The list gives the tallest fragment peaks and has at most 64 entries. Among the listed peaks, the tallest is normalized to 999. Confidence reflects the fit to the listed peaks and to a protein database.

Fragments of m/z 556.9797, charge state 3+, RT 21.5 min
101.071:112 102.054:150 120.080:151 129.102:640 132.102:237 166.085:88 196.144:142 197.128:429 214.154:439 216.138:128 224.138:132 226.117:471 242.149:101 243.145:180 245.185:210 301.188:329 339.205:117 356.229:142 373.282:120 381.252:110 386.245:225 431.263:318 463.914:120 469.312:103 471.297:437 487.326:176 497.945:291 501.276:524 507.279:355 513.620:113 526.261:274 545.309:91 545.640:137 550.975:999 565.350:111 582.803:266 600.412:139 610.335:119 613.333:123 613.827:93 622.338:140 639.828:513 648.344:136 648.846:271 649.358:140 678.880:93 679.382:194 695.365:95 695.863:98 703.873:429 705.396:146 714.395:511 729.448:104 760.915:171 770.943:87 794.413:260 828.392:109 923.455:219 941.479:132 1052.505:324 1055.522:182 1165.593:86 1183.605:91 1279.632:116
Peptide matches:
1) QLAIRNDEELNKLL (prob. 99%)
PTMs: none | Precursor mass error: -2.0 ppm | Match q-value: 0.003 | Measured neutral mass: 1667.917 Da
Fragment ions: [(101.071, "a1"), (102.054, "imm. E"), (132.102, "y1"), (214.154, "a2"), (224.138, "b2-H2O"), (242.149, "b2"), (243.145, "internal NK"), (245.185, "y2"), (356.229, "y6-H2O++"), (373.282, "y3"), (469.312, "y4-H2O"), (487.326, "y4"), (526.261, "b9-H2O++"), (550.975, "p-H2O+++"), (565.350, "b5-NH3"), (582.803, "b10-H2O++"), (600.412, "y5"), (613.333, "y10-H2O++"), (613.827, "y10-NH3++"), (622.338, "y10++"), (639.828, "b11-H2O++"), (678.880, "y11++"), (679.382, "b6-NH3"), (703.873, "b12-H2O++"), (705.396, "y12-H2O++"), (714.395, "y12++"), (729.448, "y6"), (760.915, "b13-NH3++"), (770.943, "y13++"), (794.413, "b7-NH3"), (923.455, "b8-NH3"), (1052.505, "b9-NH3"), (1165.593, "b10-NH3"), (1279.632, "b11-NH3")]

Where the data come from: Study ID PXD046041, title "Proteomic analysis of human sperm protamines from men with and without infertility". The specimen is from Homo sapiens. Sample details: material: sperm; extract: acid-extracted protamines, gel bands of protamine 1 and 2. Proteins were cut into peptides with chymotrypsin. Instrument: Orbitrap Fusion Lumos.